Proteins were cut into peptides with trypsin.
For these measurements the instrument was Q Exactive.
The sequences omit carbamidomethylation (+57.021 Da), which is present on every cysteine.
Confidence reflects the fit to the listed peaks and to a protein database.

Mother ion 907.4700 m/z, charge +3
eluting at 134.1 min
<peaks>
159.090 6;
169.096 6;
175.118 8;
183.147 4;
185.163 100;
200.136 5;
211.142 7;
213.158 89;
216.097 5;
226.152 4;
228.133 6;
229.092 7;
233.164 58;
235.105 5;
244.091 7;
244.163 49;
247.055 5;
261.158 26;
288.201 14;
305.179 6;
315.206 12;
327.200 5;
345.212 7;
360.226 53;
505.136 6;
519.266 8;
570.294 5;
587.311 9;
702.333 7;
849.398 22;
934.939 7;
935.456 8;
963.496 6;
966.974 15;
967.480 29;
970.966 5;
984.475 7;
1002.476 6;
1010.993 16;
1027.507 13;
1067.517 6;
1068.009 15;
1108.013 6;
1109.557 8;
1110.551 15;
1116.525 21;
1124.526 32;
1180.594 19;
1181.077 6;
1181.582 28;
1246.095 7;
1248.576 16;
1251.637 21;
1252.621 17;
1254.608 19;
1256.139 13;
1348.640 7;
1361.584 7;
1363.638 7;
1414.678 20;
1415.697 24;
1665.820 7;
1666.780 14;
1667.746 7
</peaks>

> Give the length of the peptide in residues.
The peptide is 24 residues long.

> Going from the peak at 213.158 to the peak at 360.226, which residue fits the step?
Difference 147.068, in line with phenylalanine (F) (residue mass 147.068).

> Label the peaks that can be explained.
244.163 y2 +PK | 345.212 y3 +T | 587.311 y5 +QN | 702.333 y6 +D | 849.398 y7 +F | 1109.557 y9 +FL | 1180.594 y10 +A | 1251.637 y11 +A | 1414.678 y12 +Y | 966.974 y17++ | 1067.517 y19++ +NS | 1124.526 y20++ +N | 1181.077 y21++ +I | 1254.608 y22++ +F | 213.158 b2 +VI | 360.226 b3 +F | 226.152 y2-H2O | 327.200 y3-H2O | 570.294 y5-NH3 | 1246.095 y22-NH3++ | 185.163 a2 | 169.096 int. PA | 200.136 int. IN-CO | 216.097 int. NT | 228.133 int. IN | 229.092 int. NN | 233.164 int. IF-CO | 235.105 int. YA | 244.091 int. DQ | 261.158 int. IF | 519.266 int. PAVNH | 967.480 y17++ isotope

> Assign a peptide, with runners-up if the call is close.
1. VIFINNSPAVNHYAAFLFDQNTPK | confident, 99%